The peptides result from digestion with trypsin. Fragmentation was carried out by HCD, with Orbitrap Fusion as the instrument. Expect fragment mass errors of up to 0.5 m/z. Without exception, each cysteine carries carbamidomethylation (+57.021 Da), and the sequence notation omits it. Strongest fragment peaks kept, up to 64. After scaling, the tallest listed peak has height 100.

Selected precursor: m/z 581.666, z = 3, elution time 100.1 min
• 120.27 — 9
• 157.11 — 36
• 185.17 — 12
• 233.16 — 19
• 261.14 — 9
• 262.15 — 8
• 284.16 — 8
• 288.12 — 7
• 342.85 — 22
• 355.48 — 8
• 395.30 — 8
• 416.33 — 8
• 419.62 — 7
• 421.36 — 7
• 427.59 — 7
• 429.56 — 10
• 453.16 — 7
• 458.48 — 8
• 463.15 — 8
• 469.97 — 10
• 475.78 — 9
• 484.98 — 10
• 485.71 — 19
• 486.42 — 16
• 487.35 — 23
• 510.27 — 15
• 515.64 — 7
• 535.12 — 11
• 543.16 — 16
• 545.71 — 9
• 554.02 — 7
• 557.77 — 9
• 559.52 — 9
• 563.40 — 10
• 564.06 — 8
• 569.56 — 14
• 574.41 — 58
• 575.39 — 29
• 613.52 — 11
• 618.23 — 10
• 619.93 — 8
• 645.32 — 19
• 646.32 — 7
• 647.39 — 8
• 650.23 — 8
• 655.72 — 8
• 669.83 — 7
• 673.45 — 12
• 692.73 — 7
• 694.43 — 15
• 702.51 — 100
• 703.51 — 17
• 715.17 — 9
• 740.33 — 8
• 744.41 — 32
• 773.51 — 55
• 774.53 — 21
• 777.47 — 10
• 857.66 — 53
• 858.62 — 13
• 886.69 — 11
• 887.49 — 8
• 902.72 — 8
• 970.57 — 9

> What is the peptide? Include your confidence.
YPLLADAILAGASAQLR - 99%

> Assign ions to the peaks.
702.51 -> y7, 574.41 -> y5, 773.51 -> y8, 857.66 -> b8, 157.11 -> y1-H2O, 744.41 -> b7, 575.39 -> y5 M+1, 487.35 -> y4 or b4, 774.53 -> y8 M+1, 233.16 -> a2, 645.32 -> y6, 703.51 -> y7 M+1, 858.62 -> b8 M+1, 673.45 -> b6, 886.69 -> y9, 429.56 -> b8 2+, 261.14 -> b2, 970.57 -> b9, 416.33 -> y3, 646.32 -> y6 M+1

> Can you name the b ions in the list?
b2, b6, b7, b8 and b9.

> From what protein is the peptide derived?
Xanthine dehydrogenase family protein subunit M (KEC54_04170, A0AAX3WK62), residues 87 to 103; the same sequence is also encoded elsewhere (other genes: 2).

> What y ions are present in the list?
y3, y5, y6, y7, y8 and y9.